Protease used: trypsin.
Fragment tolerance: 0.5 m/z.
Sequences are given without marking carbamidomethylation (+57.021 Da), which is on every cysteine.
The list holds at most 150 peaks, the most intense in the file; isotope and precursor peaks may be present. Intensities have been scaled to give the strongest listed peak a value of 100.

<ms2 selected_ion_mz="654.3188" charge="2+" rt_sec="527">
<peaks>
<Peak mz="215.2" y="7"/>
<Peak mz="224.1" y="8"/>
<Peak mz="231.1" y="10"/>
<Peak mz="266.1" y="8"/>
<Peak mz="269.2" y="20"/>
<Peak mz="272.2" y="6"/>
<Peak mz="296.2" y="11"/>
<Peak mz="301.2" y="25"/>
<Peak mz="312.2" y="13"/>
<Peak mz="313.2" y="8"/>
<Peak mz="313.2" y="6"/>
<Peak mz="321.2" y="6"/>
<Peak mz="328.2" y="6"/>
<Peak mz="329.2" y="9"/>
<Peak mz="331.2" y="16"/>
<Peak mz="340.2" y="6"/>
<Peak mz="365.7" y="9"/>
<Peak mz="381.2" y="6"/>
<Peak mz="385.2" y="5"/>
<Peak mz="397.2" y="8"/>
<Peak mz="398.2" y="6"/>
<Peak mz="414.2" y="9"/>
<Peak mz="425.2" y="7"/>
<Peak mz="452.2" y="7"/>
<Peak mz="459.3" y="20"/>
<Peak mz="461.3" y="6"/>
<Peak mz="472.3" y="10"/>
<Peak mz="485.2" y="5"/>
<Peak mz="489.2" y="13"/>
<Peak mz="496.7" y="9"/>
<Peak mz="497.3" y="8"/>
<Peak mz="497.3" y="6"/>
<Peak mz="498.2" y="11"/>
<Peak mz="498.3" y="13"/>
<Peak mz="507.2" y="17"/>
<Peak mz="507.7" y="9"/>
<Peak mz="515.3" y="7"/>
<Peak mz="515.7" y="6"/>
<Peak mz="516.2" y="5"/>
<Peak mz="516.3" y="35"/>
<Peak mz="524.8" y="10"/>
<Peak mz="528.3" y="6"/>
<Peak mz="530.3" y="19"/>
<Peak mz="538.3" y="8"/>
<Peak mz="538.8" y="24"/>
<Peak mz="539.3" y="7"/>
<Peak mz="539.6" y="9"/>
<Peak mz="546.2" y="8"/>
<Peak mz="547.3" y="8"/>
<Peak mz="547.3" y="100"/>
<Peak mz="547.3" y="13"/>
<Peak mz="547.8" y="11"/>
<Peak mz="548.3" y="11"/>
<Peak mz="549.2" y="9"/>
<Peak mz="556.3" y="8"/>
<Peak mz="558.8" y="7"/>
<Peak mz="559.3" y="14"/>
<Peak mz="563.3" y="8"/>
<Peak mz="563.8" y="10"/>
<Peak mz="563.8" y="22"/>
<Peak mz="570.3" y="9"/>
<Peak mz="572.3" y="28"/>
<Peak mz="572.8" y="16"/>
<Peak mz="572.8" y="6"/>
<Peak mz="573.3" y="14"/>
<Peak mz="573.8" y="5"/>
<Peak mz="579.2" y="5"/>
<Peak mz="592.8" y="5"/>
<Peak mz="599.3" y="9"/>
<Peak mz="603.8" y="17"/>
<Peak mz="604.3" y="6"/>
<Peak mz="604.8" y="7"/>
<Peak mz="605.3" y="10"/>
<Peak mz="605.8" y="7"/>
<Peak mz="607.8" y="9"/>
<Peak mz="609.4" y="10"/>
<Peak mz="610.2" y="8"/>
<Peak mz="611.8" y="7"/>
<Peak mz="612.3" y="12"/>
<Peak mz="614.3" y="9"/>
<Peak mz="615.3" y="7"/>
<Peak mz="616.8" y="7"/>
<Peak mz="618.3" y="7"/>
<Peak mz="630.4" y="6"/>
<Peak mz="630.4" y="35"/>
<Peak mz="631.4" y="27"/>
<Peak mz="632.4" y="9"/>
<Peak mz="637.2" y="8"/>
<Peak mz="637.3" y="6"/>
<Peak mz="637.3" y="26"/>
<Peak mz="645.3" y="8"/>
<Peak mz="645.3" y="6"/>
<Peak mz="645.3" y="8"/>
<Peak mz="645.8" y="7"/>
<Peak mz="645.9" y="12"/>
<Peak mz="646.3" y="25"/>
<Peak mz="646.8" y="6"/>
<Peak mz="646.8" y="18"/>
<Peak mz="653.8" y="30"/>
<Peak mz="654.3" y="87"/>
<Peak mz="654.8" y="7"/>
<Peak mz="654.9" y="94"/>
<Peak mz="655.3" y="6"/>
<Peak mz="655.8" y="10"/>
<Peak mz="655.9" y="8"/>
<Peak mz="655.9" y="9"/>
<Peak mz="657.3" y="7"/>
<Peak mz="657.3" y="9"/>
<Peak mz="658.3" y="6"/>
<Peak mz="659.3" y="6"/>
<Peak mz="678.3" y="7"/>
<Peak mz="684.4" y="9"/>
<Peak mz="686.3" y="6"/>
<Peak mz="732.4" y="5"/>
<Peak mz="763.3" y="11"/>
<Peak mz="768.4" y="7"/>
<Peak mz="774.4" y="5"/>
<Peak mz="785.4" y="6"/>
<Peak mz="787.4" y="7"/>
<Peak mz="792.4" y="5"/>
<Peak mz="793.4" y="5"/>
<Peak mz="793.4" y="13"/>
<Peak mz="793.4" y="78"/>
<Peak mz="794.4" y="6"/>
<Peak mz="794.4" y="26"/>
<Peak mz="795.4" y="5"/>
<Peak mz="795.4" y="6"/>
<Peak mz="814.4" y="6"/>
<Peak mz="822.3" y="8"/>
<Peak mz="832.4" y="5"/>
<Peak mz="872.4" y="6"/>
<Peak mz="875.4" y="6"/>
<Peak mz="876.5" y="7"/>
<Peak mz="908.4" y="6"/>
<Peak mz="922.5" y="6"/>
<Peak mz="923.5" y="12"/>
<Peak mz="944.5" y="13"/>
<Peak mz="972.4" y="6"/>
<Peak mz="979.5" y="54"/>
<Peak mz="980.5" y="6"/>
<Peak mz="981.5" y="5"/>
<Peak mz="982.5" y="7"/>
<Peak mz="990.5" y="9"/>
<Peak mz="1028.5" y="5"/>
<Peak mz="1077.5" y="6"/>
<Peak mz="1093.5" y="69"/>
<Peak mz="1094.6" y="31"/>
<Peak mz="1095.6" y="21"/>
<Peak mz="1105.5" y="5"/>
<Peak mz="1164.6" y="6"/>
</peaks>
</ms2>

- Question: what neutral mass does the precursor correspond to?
  1306.623 Da, obtained as 2 × (m/z − 1.00728).

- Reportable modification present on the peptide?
  Modifications to report: none.

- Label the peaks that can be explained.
  459.3 (y4); 516.3 (y5 +G); 630.4 (y6 +N); 793.4 (y7 +Y); 397.2 (y7++); 922.5 (y8 +E); 979.5 (y9 +G); 1093.5 (y10 +N); 547.3 (y10++); 603.8 (y11++ +I); 215.2 (b2 +TI); 329.2 (b3 +N); 515.3 (b5 +GE); 678.3 (b6 +Y); 792.4 (b7 +N); 328.2 (y3-NH3); 312.2 (b3-NH3); 497.3 (b5-H2O); 498.2 (b5-NH3); 774.4 (b7-H2O); 832.4 (b8-NH3); 301.2 (a3); 645.3 (p-H2O++); 794.4 (y7 M+1); 980.5 (y9 M+1); 1094.6 (y10 M+1)

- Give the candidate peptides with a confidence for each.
  TINGEYNGNVAR
Posterior probability: 0.99
Close rivals: none in contention

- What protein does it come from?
  Vacuolar basic amino acid transporter VSB1 (VSB1, P53273), residues 639 to 650.

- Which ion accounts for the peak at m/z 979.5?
  The ion y9 accounts for m/z 979.5: the last 9 residues (GEYNGNVAR), charge 1+.

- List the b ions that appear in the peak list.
  b2, b3, b5, b6 and b7.